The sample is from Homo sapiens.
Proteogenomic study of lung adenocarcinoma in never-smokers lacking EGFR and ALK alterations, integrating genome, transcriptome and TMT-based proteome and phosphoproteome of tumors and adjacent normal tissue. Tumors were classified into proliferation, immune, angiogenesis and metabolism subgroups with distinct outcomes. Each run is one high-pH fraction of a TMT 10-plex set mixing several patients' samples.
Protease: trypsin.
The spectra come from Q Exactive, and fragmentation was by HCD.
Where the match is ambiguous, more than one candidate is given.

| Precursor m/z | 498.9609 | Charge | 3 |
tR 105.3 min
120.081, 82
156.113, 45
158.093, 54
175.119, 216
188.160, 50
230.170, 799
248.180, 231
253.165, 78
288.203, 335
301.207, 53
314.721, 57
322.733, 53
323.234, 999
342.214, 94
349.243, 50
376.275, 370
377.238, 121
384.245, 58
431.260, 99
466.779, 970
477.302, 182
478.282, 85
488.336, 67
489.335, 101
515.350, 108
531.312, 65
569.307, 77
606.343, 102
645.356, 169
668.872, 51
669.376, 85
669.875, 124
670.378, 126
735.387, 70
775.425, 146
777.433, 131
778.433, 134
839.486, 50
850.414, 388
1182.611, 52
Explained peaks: y1 376.275; y3(2+) 323.234; b1 377.238; b2 478.282; b3 606.343; b4 735.387; b5 850.414; y2-17 515.350; y3-17(2+) 314.721; a1 349.243; immonium F 120.081; whole tag 230.170
Likeliest peptide: (+229.16)-FTQEDLRK(+229.16) (confident)
Modified residues: a TMT 6/10/11-plex tag on the N-terminus and a TMT 6/10/11-plex tag on K8; Calculated mass: 1493.8608 Da; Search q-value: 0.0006; Neutral mass: 1493.861 Da; Residues the ladder does not order: L6-R7